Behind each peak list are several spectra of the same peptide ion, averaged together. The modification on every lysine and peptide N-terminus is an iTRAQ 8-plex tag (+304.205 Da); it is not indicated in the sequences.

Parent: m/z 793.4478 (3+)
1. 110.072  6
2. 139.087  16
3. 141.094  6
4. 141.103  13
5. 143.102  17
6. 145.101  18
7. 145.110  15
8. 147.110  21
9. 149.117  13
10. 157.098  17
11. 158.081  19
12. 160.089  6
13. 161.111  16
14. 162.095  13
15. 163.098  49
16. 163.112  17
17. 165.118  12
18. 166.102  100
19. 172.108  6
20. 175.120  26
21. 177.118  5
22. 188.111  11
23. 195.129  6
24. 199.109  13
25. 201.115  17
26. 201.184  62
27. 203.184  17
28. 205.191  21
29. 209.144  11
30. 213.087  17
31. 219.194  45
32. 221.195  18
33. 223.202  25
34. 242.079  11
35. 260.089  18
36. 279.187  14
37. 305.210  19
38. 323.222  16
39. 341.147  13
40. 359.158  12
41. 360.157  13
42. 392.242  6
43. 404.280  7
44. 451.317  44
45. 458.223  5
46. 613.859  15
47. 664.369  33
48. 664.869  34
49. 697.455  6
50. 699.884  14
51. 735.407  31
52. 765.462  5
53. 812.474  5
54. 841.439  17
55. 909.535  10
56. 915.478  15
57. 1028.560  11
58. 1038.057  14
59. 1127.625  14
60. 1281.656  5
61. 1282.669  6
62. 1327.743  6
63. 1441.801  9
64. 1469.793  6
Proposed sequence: SANRPPVVSDAAPDFVK
P(correct): 90%
Close rivals: none close
Modified residues: only the fixed ones | Theoretical neutral mass: 2377.3215 Da | Backbone bonds with an ion: 7 of 16 | Protein: Probable pyruvate-flavodoxin oxidoreductase (ydbK, P52647) | Residues: 624-640 | Species: Escherichia coli
Interpreted peaks:
451.317: y(1)
664.869: b(10)++ iso1
664.369: b(10)++
735.407: b(12)++
305.210: tag ion
841.439: b(14)++
699.884: b(11)++
909.535: y(5)
1441.801: a(12)
1469.793: b(12)
392.242: b(1)
697.455: y(3)
1327.743: b(10)
812.474: y(4)

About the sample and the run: Species: Escherichia coli. Fragmentation was done with HCD.